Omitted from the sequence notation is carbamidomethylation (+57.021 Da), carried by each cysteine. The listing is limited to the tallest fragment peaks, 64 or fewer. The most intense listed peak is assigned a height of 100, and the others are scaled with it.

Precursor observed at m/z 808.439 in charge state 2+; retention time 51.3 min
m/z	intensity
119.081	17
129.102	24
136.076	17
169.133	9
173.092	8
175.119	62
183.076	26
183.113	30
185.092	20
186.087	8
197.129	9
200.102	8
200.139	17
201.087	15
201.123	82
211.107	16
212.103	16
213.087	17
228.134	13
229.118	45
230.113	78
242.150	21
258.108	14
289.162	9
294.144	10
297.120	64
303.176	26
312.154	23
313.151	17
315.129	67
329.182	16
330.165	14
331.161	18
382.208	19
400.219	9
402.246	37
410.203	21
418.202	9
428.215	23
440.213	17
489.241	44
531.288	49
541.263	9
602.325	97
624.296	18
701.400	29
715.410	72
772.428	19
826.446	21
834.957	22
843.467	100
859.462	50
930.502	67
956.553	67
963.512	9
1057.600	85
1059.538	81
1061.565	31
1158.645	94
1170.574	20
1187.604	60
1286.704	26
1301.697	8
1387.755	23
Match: EVTQTTLQLAEVQR (confidence 99%)
Chemical formula: C68H118N20O25
Monoisotopic mass: 1614.8577 Da
Intensity explained: 56%
Bond coverage: 12 of 13
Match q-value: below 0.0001
From protein: TonB family protein (MXAN_0856, Q1DE06)
Protein positions: 240-253
Precursor neutral mass: 1614.863 Da
Order taken from the database: E1-V2
Fragment assignments: y1 175.119, y2 303.176, y3 402.246, y4 531.288, y5 602.325, y6 715.410, y7 843.467, y8 956.553, y9 1057.600, y10 1158.645, y11 1286.704, y12 1387.755, b2 229.118, b3 330.165, y7-NH3 826.446, b2-H2O 211.107, b3-H2O 312.154, b4-H2O 440.213, b5-H2O 541.263, a2 201.123, int VQ-CO 200.139, int TQ-H2O 212.103, int VQ 228.134, int TQ 230.113, int LQ 242.150, int TQT-H2O 313.151, int VTQ 329.182, int TQT 331.161
Probably mixed in: EANLQEASAVIAENR [z=2] - b2 201.087, y2 289.162, b3 315.129, y3 418.202, b4 428.215, y4 489.241, y7 772.428, y8 859.462, y9 930.502, y10 1059.538, y11 1187.604

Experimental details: Species of origin: Myxococcus xanthus DK 1622. Experimental condition: strain: DK1622 derivative. Cleavage enzyme: trypsin. Analysis was carried out on Q Exactive.